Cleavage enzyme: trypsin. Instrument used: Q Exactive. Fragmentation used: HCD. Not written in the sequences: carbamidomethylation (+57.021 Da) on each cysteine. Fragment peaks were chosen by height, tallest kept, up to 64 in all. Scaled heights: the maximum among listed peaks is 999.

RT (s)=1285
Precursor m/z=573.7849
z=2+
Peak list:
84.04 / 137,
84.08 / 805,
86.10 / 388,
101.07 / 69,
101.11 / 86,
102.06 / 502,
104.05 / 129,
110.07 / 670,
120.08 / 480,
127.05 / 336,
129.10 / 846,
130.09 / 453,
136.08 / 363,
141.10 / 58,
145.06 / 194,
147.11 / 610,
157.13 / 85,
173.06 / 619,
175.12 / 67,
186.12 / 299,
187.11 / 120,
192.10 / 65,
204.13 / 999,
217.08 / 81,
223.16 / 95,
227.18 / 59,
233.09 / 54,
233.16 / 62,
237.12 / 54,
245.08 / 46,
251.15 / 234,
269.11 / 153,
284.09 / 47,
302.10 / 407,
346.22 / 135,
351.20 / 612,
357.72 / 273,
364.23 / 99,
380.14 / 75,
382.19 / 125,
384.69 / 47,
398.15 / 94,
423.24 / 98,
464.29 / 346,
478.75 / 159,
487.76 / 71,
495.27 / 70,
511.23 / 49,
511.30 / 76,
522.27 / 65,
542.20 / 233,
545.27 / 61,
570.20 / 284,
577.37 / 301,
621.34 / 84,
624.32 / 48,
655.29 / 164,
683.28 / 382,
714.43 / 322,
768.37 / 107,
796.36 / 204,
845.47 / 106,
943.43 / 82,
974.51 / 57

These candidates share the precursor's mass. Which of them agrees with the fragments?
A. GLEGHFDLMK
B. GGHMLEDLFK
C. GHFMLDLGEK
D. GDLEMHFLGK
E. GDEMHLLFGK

Answer: E
Matched b and y ions by option: 2 for A, 2 for B, 2 for C, 9 for D and 18 for E.

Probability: 0.99
Assignments:
ion	m/z
Imm-E-H2O	84.04
Imm-K-NH3	84.08
Imm-L/I	86.10
Imm-K	101.11
Imm-E	102.06
Imm-M	104.05
Imm-H	110.07
Imm-F	120.08
y1-H2O	129.10
y1-NH3	130.09
a2	145.06
y1	147.11
b2	173.06
y2-H2O	186.12
y2-NH3	187.11
y2	204.13
internal-DE-CO	217.08
internal-HL-CO	223.16
internal-LL	227.18
internal-DE	245.08
internal-HL	251.15
internal-MH	269.11
b3-H2O	284.09
b3	302.10
y3	351.20
y6²⁺	357.72
internal-HLL	364.23
internal-EMH-H2O	380.14
internal-MHL	382.19
internal-EMH	398.15
y7²⁺	423.24
y4	464.29
y8-H2O²⁺	478.75
y8²⁺	487.76
internal-MHLL	495.27
internal-EMHL	511.23
internal-HLLF	511.30
a5	542.20
y9²⁺	545.27
b5	570.20
y5	577.37
a6	655.29
b6	683.28
y6	714.43
a7	768.37
b7	796.36
y7	845.47
b8	943.43
y8	974.51